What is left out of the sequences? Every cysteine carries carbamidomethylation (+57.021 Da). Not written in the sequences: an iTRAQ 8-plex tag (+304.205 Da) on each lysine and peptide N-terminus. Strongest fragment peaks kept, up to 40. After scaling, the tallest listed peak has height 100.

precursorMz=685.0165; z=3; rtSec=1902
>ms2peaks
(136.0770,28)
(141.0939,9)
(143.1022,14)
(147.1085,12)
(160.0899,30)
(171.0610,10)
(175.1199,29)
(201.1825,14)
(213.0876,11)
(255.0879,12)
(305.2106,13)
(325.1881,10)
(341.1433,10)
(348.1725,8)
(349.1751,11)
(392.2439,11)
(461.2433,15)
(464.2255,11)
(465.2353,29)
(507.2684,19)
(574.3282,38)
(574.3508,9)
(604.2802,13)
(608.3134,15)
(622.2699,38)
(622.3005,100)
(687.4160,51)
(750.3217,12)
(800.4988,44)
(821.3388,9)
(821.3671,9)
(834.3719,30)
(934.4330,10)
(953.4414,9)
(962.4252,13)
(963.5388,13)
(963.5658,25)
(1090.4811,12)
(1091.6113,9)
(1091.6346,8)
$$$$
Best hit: SDDPDQQYLILNTAR [confident]
Mods: only the fixed ones
Chemical formula: C81[13C]7H141N24[15N]O31
Error: -7.5 ppm
Explained intensity: 62%
Protein match: Vacuolar protein sorting-associated protein 35 (Vps35, Q9EQH3)
Species: Mus musculus
Neutral mass: 2052.028 Da
Residues whose order the peaks leave open: P4-D5, N12-A14
Annotated peaks:
* 175.1199 = y1
* 461.2433 = y4
* 574.3282 = y5
* 687.4160 = y6
* 800.4988 = y7
* 963.5658 = y8
* 1091.6113 = y9
* 392.2439 = b1
* 507.2684 = b2
* 622.3005 = b3
* 834.3719 = b5
* 962.4252 = b6
* 1090.4811 = b7
* 604.2802 = b3-H2O
* 934.4330 = a6
* 213.0876 = internal-DP
* 341.1433 = internal-PDQ
* 136.0770 = imm(Y)
* 305.2106 = tag ion

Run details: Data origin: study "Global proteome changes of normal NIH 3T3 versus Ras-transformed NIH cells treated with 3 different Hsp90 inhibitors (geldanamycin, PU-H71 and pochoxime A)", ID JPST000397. The sample was sourced from Mus musculus. Sample conditions: material: cultured fibroblast cells; time: 24 h treatment; medium: DMEM with 10% fetal bovine serum; mixed in run: normal NIH-3T3 and Ras-transformed NIH-3T3 cells treated with vehicle (DMSO), geldanamycin, PU-H71 or pochoxime A. Protease for the digest: trypsin. For these measurements the instrument was TripleTOF 5600.